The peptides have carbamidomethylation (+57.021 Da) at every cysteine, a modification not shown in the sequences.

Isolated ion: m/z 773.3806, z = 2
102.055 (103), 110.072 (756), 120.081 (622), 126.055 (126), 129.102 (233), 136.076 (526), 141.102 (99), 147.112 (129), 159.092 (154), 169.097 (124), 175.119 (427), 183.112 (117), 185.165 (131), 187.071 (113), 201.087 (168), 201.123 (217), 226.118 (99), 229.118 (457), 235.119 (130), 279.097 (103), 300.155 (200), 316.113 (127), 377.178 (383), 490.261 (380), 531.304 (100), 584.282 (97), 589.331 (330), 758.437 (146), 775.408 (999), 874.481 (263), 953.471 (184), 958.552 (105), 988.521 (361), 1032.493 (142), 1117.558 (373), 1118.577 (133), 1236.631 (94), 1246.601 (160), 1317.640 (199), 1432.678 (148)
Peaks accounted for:
175.119	y1 +R
377.178	y3 +SD
490.261	y4 +I
589.331	y5 +V
775.408	y6 +W
874.481	y7 +V
988.521	y8 +N
1117.558	y9 +E
1246.601	y10 +E
1317.640	y11 +A
1432.678	y12 +D
229.118	b2 +ID
300.155	b3 +A
201.123	a2
187.071	int DA
201.087	int AE
316.113	int DAE
102.055	imm. E
159.092	imm. W
Proposed sequence: IDAEENVWVISDR, probability 99%
Monoisotopic mass: 1544.7471 Da
Error: -0.3 ppm
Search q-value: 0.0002
Precursor neutral mass: 1544.747 Da
Order taken from the database: S11-D12

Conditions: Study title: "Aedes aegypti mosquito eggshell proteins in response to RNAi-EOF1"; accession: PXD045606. Sample species: Aedes aegypti aegypti. Sample details: material: eggshell from mature ovarian follicles; extract: 6 M guanidine hydrochloride extraction, gel band; time: 4 days after blood meal. Cleavage enzyme: trypsin. Mass spectrometer: Q Exactive Plus.